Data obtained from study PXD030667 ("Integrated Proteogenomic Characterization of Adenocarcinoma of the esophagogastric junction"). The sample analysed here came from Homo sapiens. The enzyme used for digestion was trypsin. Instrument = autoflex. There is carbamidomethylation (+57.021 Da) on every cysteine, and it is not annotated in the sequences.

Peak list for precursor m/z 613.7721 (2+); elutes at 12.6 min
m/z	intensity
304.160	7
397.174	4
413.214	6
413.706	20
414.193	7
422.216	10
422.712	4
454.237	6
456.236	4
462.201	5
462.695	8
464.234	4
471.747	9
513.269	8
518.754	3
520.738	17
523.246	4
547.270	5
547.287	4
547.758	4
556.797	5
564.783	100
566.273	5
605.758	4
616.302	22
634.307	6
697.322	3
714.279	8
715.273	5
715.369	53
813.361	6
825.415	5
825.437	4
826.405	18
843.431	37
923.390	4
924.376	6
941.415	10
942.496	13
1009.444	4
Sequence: GEVQVS(ph)DKER [confident, 99%]
Modified residues: phosphorylation on S6; Molecular formula: C46H80N15O22P; Monoisotopic mass: 1225.5340 Da; Precursor error: -3.5 ppm; Matched intensity: 77%; Bond coverage: 6 of 9; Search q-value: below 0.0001; Protein match: Ribosome maturation protein SBDS (SBDS, Q9Y3A5); Position in protein: 91-100; Taxon: Homo sapiens
Ions assigned:
304.160,y2+
547.287,y4+
714.279,y5+
813.361,y6+
941.415,y7+
520.738,y8++
414.193,b4+
513.269,b5+
923.390,b8+
462.201,b8++
616.302,y5-H3PO4+
715.369,y6-H3PO4+
843.431,y7-H3PO4+
924.376,y7-NH3+
422.216,y7-H3PO4++
462.695,y7-NH3++
942.496,y8-H3PO4+
471.747,y8-H3PO4++
397.174,b4-NH3+
697.322,b7-H3PO4+
825.415,b8-H3PO4+
413.214,b8-H3PO4++
564.783,precursor-H3PO4++